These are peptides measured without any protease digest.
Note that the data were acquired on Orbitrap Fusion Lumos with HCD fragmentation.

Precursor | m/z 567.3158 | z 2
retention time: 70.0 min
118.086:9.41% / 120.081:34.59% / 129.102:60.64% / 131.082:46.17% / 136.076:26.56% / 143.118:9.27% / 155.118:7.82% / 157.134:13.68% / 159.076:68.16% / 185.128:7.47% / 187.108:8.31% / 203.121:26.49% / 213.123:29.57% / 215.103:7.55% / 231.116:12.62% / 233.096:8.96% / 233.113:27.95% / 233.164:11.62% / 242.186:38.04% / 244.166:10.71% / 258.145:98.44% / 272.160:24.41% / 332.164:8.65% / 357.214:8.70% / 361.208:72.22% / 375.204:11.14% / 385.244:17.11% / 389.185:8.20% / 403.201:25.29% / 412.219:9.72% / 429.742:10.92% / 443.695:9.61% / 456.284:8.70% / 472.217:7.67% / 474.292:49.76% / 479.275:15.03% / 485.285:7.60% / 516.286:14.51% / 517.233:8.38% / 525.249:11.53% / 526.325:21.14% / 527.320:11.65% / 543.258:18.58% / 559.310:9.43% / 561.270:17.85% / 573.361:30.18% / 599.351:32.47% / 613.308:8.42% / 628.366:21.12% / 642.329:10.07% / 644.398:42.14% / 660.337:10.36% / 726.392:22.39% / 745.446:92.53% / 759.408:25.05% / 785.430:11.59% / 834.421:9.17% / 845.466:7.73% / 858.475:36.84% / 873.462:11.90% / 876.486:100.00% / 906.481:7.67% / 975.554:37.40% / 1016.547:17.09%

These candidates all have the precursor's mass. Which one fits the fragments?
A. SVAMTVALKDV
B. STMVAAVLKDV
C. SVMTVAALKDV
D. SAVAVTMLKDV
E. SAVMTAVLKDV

Candidate E.

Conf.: confident, 99%
Fragment ions: y1 118.086, a2 131.082, b2 159.076, internal VM-CO 203.121, y2-H2O 215.103, internal VM 231.116, internal MT 233.096, y2 233.113, internal LK 242.186, b3 258.145, internal TAV 272.160, internal VMT 332.164, internal LKD 357.214, y3 361.208, internal TAVL 385.244, b4 389.185, internal AVMT 403.201, y8-H2O++ 429.742, y4-H2O 456.284, y4 474.292, y9-H2O++ 479.275, b6-H2O 543.258, b6 561.270, y5 573.361, b7-H2O 642.329, y6 644.398, b7 660.337, y7 745.446, y8-H2O 858.475, y8 876.486, y9 975.554, b10 1016.547